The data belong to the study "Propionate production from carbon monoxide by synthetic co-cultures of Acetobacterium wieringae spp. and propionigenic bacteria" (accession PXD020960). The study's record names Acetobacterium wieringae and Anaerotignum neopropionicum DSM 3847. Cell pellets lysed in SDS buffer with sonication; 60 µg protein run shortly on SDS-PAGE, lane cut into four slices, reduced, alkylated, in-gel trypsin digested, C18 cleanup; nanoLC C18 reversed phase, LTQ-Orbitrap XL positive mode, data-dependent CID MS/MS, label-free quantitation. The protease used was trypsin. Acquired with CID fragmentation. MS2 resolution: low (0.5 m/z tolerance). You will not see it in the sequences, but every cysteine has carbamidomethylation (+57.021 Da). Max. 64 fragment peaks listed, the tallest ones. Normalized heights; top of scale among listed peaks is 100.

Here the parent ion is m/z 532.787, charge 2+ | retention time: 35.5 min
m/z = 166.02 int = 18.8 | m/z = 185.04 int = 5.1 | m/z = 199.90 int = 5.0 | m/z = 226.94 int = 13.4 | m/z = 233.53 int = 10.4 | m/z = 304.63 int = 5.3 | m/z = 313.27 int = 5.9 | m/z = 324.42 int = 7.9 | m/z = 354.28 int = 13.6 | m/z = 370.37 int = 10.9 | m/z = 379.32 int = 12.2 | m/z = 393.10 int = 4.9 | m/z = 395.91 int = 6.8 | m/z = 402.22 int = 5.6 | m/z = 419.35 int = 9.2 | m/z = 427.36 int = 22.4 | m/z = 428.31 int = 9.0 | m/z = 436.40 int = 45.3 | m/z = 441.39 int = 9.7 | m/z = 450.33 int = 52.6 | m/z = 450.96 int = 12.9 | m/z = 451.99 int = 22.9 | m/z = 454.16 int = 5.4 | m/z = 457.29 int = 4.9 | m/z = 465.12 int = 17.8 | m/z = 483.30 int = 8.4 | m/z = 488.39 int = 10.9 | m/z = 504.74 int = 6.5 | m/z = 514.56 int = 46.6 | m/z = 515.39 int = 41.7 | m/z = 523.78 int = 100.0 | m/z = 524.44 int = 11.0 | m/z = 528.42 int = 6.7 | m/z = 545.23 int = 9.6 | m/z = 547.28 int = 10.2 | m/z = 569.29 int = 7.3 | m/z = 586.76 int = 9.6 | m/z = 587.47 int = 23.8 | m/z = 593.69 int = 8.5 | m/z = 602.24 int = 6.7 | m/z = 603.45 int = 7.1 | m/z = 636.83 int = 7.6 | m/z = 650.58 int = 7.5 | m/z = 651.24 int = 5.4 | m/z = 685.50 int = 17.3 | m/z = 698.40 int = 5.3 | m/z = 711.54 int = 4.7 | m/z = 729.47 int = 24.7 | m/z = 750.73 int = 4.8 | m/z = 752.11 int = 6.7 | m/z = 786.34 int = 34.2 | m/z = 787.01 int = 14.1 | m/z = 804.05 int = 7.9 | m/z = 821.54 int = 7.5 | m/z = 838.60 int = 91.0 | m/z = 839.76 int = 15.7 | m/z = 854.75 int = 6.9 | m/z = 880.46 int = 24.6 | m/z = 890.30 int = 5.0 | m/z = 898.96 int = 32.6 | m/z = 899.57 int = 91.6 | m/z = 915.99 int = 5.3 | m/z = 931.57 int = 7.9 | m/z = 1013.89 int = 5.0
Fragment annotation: y1+ = 166.02, y8+ = 880.46, b2+ = 185.04, b3+ = 313.27, b7+ = 729.47, b8+ = 786.34, b9+ = 899.57, b9++ = 450.33, y9-H2O++ = 488.39, b7-H2O+ = 711.54, a6+ = 602.24, p-H2O++ = 523.78
Top hit: ALKDDSVGIF (confidence 99%)
Modifications: none | Monoisotopic mass: 1063.5550 Da | Backbone bonds with an ion: 5 of 9 | Precursor neutral mass: 1063.559 Da | Peptide ends: one end was not made by the enzyme